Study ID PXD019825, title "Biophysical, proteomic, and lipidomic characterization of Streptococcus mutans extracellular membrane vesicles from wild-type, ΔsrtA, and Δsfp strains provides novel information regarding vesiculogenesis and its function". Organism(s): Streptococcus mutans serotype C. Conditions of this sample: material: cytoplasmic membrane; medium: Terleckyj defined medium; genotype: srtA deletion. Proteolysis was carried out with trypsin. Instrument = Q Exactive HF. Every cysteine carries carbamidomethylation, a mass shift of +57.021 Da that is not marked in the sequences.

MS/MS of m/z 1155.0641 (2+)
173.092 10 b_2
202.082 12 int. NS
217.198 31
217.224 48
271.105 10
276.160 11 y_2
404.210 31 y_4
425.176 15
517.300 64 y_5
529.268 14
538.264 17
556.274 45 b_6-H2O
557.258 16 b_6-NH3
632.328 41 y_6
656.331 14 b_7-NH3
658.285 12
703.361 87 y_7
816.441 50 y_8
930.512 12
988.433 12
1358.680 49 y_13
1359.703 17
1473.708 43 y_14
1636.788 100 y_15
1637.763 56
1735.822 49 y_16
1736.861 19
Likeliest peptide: ATNSSLVYDSNNNLIADLGAEK
Assignment confidence: very strong, 99%
Molecular formula: C97H157N27O38 | Theoretical neutral mass: 2308.1183 Da | Precursor error: -2.0 ppm | Backbone bonds with an ion: 11 of 21 | Taxon: Streptococcus mutans | Order not shown by the fragments: A1-T2, N3-L6, S10-L14, G19-A20, E21-K22